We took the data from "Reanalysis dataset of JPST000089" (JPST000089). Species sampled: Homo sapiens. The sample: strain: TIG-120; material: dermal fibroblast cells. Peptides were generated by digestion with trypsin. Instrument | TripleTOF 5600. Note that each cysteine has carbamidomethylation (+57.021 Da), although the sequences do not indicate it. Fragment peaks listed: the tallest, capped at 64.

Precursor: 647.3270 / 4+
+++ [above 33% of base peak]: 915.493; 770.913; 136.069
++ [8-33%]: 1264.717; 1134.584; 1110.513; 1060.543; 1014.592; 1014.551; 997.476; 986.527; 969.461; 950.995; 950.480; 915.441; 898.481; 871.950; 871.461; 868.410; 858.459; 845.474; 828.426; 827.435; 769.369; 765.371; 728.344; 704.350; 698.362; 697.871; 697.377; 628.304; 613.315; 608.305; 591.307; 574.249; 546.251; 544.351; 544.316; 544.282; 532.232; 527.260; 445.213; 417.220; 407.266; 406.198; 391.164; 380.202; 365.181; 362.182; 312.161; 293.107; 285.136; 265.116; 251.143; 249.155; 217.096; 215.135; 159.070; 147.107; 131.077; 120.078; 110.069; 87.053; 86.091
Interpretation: (-17.03)-QGLYELSASNFELHVAQGDHFIK (90%)
PTMs: cyclisation to pyroglutamate on the N-terminus
Formula: C118H172N30O36
Mass error: +9.2 ppm
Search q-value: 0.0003
Organism: Homo sapiens
Residues the ladder does not order: Q1-Y4, S7-A8, S9-N10, L13-H14, A16-D19, F21-K23
Assignments: {"407.266": "y3", "544.316": "y4", "915.493": "y8", "1014.551": "y9", "1264.717": "y11", "697.377": "y12^2", "770.913": "y13^2", "871.461": "y15^2", "950.480": "y17^2", "445.213": "b4", "574.249": "b5", "698.362": "y6-18", "1134.584": "y10-17", "265.116": "b3-17", "417.220": "a4", "391.164": "int. NFE", "406.198": "int. LYE", "110.069": "imm H"}